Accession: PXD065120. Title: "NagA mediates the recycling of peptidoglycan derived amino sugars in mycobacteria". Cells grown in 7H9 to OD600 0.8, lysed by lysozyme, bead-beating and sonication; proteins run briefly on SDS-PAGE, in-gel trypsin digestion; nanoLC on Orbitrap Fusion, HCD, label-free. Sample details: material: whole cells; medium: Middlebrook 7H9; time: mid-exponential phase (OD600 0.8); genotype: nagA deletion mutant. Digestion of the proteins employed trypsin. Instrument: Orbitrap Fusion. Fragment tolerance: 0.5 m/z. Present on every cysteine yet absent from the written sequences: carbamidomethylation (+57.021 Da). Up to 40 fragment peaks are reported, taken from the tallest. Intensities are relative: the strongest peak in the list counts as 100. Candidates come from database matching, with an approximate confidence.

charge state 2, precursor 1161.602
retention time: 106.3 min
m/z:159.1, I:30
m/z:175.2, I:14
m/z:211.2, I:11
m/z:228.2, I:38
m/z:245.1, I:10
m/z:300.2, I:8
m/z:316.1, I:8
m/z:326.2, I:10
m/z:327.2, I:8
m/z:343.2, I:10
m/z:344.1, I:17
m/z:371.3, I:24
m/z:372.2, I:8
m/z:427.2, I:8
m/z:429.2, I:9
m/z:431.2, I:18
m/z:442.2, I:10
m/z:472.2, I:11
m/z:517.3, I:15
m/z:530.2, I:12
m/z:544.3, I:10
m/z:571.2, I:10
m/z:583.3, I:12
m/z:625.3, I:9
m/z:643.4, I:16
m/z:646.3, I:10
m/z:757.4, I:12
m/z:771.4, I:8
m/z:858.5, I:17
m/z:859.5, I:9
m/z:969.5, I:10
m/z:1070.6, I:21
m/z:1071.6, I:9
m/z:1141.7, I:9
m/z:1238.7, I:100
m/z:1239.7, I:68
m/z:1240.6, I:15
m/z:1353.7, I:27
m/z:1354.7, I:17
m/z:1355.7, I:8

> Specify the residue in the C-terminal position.
R, arginine.

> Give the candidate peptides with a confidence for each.
- VQVDEWLVDPAPDLVEGALTR (almost certain, 99%)

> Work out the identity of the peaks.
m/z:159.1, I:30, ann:imm W
m/z:175.2, I:14, ann:y1
m/z:211.2, I:11, ann:b2-17
m/z:228.2, I:38, ann:b2
m/z:245.1, I:10, ann:?
m/z:300.2, I:8, ann:?
m/z:316.1, I:8, ann:?
m/z:326.2, I:10, ann:?
m/z:327.2, I:8, ann:?
m/z:343.2, I:10, ann:?
m/z:344.1, I:17, ann:?
m/z:371.3, I:24, ann:y3-18
m/z:372.2, I:8, ann:y3-18 M+1
m/z:427.2, I:8, ann:?
m/z:429.2, I:9, ann:?
m/z:431.2, I:18, ann:?
m/z:442.2, I:10, ann:b4
m/z:472.2, I:11, ann:?
m/z:517.3, I:15, ann:y5
m/z:530.2, I:12, ann:?
m/z:544.3, I:10, ann:?
m/z:571.2, I:10, ann:b5
m/z:583.3, I:12, ann:?
m/z:625.3, I:9, ann:?
m/z:643.4, I:16, ann:?
m/z:646.3, I:10, ann:y6
m/z:757.4, I:12, ann:b6
m/z:771.4, I:8, ann:?
m/z:858.5, I:17, ann:y8
m/z:859.5, I:9, ann:y8 M+1
m/z:969.5, I:10, ann:b8
m/z:1070.6, I:21, ann:y10
m/z:1071.6, I:9, ann:y10 M+1
m/z:1141.7, I:9, ann:y11
m/z:1238.7, I:100, ann:y12
m/z:1239.7, I:68, ann:y12 M+1
m/z:1240.6, I:15, ann:?
m/z:1353.7, I:27, ann:y13
m/z:1354.7, I:17, ann:y13 M+1
m/z:1355.7, I:8, ann:?

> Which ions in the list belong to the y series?
y1, y5, y6, y8, y10, y11, y12 and y13.

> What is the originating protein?
Uncharacterized protein (MSMEI_0359, I7F5F2), residues 94 to 114.

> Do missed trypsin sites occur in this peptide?
Missed sites: 0.